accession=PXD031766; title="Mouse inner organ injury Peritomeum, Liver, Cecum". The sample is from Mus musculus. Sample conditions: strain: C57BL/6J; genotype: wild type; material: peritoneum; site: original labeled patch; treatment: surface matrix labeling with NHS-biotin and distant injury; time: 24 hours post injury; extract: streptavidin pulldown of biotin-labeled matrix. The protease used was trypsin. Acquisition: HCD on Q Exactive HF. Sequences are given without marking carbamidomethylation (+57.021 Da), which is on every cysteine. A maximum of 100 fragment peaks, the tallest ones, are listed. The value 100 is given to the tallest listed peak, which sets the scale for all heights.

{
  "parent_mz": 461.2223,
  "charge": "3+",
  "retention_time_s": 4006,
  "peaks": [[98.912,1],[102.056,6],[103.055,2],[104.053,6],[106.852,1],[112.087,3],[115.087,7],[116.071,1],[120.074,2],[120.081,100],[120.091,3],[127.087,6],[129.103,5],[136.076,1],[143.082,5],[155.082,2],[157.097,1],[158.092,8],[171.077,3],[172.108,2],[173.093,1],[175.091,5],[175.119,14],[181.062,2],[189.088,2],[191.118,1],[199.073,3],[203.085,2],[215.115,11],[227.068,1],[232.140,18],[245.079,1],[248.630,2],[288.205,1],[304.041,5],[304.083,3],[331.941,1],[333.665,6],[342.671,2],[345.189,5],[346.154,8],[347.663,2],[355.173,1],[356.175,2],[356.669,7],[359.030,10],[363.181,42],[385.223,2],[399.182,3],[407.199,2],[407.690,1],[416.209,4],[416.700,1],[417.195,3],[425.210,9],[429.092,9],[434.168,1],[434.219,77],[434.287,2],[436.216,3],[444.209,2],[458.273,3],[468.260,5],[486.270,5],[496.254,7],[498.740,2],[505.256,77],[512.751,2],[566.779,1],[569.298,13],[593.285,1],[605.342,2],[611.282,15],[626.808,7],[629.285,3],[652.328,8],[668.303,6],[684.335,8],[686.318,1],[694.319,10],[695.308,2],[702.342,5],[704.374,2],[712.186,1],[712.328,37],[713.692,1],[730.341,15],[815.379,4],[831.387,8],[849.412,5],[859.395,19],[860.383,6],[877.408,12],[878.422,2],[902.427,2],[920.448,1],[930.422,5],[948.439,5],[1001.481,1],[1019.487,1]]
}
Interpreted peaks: y1 +R = 175.119, y2 +G = 232.140, y3 +M = 363.181, y4 +A = 434.219, y5 +A = 505.256, y6 +F = 652.328, y9²⁺ +RDT = 512.751, y10²⁺ +L = 569.298, y11²⁺ +D = 626.808, b2 +ED = 245.079, b5 +LRD = 629.285, b6 +T = 730.341, b7 +F = 877.408, b8 +A = 948.439, b9 +A = 1019.487, y1-NH3 = 158.092, y2-NH3 = 215.115, y3-NH3 = 346.154, y4-H2O = 416.209, y4-NH3 = 417.195, b2-H2O = 227.068, b4-H2O = 496.254, b4-H2O²⁺ = 248.630, b5-H2O = 611.282, b6-H2O = 712.328, b6-H2O²⁺ = 356.669, b7-H2O = 859.395, b7-NH3 = 860.383, b8-H2O = 930.422, b9-H2O = 1001.481, a1 = 102.056, a6 = 702.342, a7 = 849.412, a8 = 920.448, int AA-CO = 115.087, int AA = 143.082, int AM-CO = 175.091, int AM = 203.085, int LRDT = 486.270, M immonium = 104.053, R-NH3 immonium = 112.087, F immonium = 120.081
ID: EDLRDTFAAMGR (firm)
Monoisotopic mass: 1380.6456 Da; Explained intensity: 77%; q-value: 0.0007; Observed mass: 1380.645 Da; Residues the ladder does not order: R4-D5